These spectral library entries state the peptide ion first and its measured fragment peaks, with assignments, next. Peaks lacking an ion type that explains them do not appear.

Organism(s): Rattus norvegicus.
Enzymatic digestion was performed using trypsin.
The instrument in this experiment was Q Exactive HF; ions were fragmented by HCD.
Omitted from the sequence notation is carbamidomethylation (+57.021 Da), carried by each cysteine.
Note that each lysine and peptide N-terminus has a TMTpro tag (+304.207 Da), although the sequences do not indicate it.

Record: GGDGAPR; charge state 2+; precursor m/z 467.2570
158.093/15 [y1-NH3]
175.119/72 [y1]
254.161/6 [y2-H2O]
255.145/31 [y2-NH3]
272.172/100 [y2]
305.214/8 [whole tag]
400.230/40 [y4]
591.306/7 [b4]
662.343/11 [b5]
How sure: 0.95

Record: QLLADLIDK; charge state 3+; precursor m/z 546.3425
199.181/6 [int LL-CO]
201.123/5 [int DL-CO]
227.175/5 [int LL]
229.118/15 [int DL]
300.155/5 [int LAD]
305.214/17 [whole tag]
342.202/6 [int DLI]
405.278/11 [a1]
433.273/100 [b1]
451.320/45 [y1]
518.362/16 [a2]
566.347/51 [y2]
631.446/5 [a3]
659.441/52 [b3]
679.431/10 [y3]
How sure: 0.98

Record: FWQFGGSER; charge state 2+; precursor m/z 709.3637
120.081/39 [imm(F)]
158.093/22 [y1-NH3]
159.092/42 [imm(W)]
175.119/100 [y1]
217.082/12 [int SE]
287.135/10 [y2-NH3]
304.162/12 [y2]
305.214/28 [whole tag]
315.145/33 [int WQ]
424.288/36 [a1]
448.215/13 [y4]
452.283/58 [b1]
462.213/11 [int WQF]
488.210/12 [y5-NH3]
505.237/24 [y5]
610.368/10 [a2]
635.279/17 [y6-NH3]
638.362/26 [b2]
652.306/26 [y6]
766.421/29 [b3]
780.365/14 [y7]
966.444/27 [y8]
How sure: 0.99